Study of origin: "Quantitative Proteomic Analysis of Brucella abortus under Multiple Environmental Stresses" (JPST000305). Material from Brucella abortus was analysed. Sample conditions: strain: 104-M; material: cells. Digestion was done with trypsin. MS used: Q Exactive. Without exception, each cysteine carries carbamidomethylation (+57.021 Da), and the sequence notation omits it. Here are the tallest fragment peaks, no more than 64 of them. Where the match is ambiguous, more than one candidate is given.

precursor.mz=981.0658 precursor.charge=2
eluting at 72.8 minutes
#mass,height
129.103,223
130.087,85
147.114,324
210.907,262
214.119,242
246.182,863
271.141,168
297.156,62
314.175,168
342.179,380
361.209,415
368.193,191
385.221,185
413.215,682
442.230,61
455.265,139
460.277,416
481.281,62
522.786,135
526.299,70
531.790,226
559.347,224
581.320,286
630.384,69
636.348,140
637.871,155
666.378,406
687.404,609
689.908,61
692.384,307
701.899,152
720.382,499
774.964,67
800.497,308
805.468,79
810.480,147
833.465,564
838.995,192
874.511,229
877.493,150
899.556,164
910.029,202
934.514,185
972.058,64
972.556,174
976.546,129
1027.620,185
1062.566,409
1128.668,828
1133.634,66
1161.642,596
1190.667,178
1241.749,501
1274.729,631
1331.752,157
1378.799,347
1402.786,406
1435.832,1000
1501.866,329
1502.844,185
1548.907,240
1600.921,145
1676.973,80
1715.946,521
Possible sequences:
* AAAAGAIGHITQVIGAVVDVK (99%)
Modifications: none
Chemical formula: C87H149N25O26
Theoretical neutral mass: 1960.1106 Da
Error: +3.3 ppm
Share of listed intensity explained: 91%
Cleavages seen: 19 of 20
Taxon: Brucella abortus
Matched peaks: y1-18 = 129.103, y1-17 = 130.087, y1 = 147.114, b3 = 214.119, y2 = 246.182, internal AAAG = 271.141, internal VVD = 314.175, b5 = 342.179, y3 = 361.209, a6 = 385.221, b6 = 413.215, y4 = 460.277, b12-18^2 = 522.786, b7 = 526.299, b12^2 = 531.790, y5 = 559.347, b13^2 = 581.320, y6 = 630.384, b14^2 = 637.871, b15^2 = 666.378, y7 = 687.404, y13^2 = 689.908, a9 = 692.384, b16^2 = 701.899, b9 = 720.382, y15^2 = 774.964, y8 = 800.497, a10 = 805.468, y16^2 = 810.480, b10 = 833.465, y17^2 = 838.995, y18^2 = 874.511, y9 = 899.556, y19^2 = 910.029, b11 = 934.514, parent-18^2 = 972.058, parent-17^2 = 972.556, y10 = 1027.620, b12 = 1062.566, y11 = 1128.668, b13 = 1161.642, y12 = 1241.749, b14 = 1274.729, b15 = 1331.752, y13 = 1378.799, b16 = 1402.786, y14 = 1435.832, b17 = 1501.866, y15 = 1548.907, b18 = 1600.921, y17 = 1676.973, b19 = 1715.946